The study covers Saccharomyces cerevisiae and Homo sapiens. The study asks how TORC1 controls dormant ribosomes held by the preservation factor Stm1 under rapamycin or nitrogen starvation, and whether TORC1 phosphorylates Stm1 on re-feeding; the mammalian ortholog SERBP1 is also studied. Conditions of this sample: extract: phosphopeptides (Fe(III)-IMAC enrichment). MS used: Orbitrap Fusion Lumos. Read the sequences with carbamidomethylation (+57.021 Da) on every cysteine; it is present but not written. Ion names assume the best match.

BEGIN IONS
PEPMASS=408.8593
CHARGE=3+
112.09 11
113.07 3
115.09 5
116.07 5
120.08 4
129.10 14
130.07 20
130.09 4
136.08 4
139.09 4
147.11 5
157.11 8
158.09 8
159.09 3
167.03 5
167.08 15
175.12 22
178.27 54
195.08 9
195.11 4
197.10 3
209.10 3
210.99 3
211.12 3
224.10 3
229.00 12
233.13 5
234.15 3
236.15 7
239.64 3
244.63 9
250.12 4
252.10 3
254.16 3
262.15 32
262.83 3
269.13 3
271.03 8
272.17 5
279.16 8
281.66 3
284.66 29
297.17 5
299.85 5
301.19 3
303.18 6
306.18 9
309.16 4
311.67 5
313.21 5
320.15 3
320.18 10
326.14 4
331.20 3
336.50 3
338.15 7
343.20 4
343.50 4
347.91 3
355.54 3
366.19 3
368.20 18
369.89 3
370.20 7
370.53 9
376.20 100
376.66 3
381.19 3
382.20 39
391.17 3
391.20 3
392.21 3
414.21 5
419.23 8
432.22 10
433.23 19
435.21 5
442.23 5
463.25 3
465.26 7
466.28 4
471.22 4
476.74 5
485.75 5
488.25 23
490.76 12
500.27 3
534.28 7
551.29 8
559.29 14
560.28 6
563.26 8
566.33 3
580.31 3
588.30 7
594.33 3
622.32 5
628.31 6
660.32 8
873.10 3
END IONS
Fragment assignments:
y(1): 175.12
y(2): 262.15
y(3): 391.20
y(4): 488.25
y(4)²⁺: 244.63
y(5): 559.29
b(2): 313.21
b(2)²⁺: 157.11
y(1)-NH3: 158.09
y(4)-NH3: 471.22
y(6)-H3PO4: 628.31
y(8)-H3PO4²⁺: 485.75
b(4)-H3PO4²⁺: 284.66
b(5)-H3PO4²⁺: 320.18
b(7)-H3PO4²⁺: 433.23
b(8)-H3PO4²⁺: 476.74
p-H3PO4³⁺: 376.20
imm(R-NH3): 112.09
imm(W): 159.09
Leading candidate: RRWS(+79.97)APESR
P(correct): 99%
Modified residues: phosphorylation on S4
Chemical formula: C48H78N19O17P
Theoretical neutral mass: 1223.5561 Da
Share of listed intensity explained: 38%
Backbone bonds with an ion: 6 of 8
Order not fixed by the main ion series: W3-S4